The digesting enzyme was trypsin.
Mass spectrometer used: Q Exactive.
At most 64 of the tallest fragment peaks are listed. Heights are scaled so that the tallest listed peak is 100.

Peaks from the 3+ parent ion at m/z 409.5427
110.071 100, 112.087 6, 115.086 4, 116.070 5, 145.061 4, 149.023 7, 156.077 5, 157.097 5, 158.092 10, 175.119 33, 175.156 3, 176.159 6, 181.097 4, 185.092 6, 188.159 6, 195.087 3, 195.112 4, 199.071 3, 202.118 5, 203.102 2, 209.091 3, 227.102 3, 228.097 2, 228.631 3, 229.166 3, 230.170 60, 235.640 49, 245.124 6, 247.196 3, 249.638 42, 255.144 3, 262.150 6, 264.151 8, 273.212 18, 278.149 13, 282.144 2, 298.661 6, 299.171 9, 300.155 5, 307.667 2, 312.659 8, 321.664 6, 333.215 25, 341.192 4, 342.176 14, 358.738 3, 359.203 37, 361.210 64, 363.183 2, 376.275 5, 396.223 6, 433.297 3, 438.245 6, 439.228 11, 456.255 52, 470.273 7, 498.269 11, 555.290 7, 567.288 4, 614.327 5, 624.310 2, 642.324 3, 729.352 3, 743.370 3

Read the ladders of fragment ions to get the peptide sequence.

For the precursor at m/z 409.5427 in charge state 3+, the neutral mass is 1225.606 Da.

Reading from the C-terminal end, the y series starts at water plus a proton (19.018):
y1 175.119: +156.101 = R
y2 262.150: +87.031 = S
y3 359.203: +97.053 = P
y4 456.255: +97.052 = P
y 729.352: +273.097 = a gap, perhaps C(+57.02) + L/I, or S + W
How far from the last y ion to MH+? 497.26 = a gap, perhaps H + M, after taking off the terminal +229.16

Reading from the N-terminal end, the b series starts at a proton (1.007):
b1 361.210: +360.203 = M with the terminal +229.16
b2 498.269: +137.059 = H
b3 555.290: +57.021 = G
b4 642.324: +87.034 = S

Given the precursor mass, the b ion at 642.324 and the y ion at 456.255 break bonds that are 129.04 apart: E

We match the spectrum to [TMT6plex]-MHGSEPPSR, calculated mass 1225.608 Da.

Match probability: 99%
Assigned peaks: 110.071 H immonium, 112.087 R-NH3 immonium, 145.061 internal GS, 157.097 internal PS-CO, 158.092 y1-NH3, 175.119 y1, 185.092 internal PS, 195.087 internal HG, 195.112 internal PP, 209.091 internal EP-H2O, 227.102 internal EP, 228.631 y4^2+, 230.170 intact tag, 245.124 y2-NH3, 249.638 b2^2+, 262.150 y2, 278.149 b3^2+, 282.144 internal PPS, 312.659 b4-H2O^2+, 321.664 b4^2+, 333.215 a1, 341.192 y3-H2O, 342.176 y3-NH3, 359.203 y3, 361.210 b1, 438.245 y4-H2O, 439.228 y4-NH3, 456.255 y4, 470.273 a2, 498.269 b2, 555.290 b3, 567.288 y5-H2O, 614.327 a4, 624.310 b4-H2O, 642.324 b4, 729.352 y7